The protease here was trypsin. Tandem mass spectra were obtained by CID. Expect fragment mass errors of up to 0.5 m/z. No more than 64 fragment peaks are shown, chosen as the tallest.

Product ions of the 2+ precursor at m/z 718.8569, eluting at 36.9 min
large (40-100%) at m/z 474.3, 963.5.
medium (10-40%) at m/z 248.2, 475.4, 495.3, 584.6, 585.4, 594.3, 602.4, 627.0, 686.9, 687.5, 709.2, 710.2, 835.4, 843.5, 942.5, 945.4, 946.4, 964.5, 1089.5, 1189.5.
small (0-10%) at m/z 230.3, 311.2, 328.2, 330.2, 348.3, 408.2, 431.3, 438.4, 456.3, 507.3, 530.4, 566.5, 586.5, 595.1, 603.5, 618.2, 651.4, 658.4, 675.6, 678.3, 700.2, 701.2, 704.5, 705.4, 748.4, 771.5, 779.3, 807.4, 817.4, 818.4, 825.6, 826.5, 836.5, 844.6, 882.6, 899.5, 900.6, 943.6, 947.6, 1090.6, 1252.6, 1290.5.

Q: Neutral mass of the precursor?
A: 1435.699 Da, calculated as (m/z − 1.00728) × 2.

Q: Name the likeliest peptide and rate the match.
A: SPYM(+15.99)VQIQPETK (prob. 0.99)

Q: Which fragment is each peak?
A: 248.2: y2 +TK, 474.3: y4 +PE, 602.4: y5 +Q, 843.5: y7 +QI, 942.5: y8 +V, 1089.5: y9 +M(+15.99), 1252.6: y10 +Y, 627.0: y10^2, 675.6: y11^2 +P, 348.3: b3 +SPY, 495.3: b4 +M(+15.99), 594.3: b5 +V, 835.4: b7 +QI, 963.5: b8 +Q, 1189.5: b10 +PE, 1290.5: b11 +T, 230.3: y2-18, 456.3: y4-18, 825.6: y7-18, 826.5: y7-17, 330.2: b3-18, 817.4: b7-18, 945.4: b8-18, 946.4: b8-17, 807.4: a7, 710.2: p-18^2, 475.4: y4 M+1, 595.1: b5 M+1, 603.5: y5 M+1, 836.5: b7 M+1, 844.6: y7 M+1, 943.6: y8 M+1, 947.6: b8-17 M+1, 964.5: b8 M+1, 1090.6: y9 M+1

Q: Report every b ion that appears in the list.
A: b3, b4, b5, b7, b8, b10 and b11.

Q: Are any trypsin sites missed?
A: Count: 0.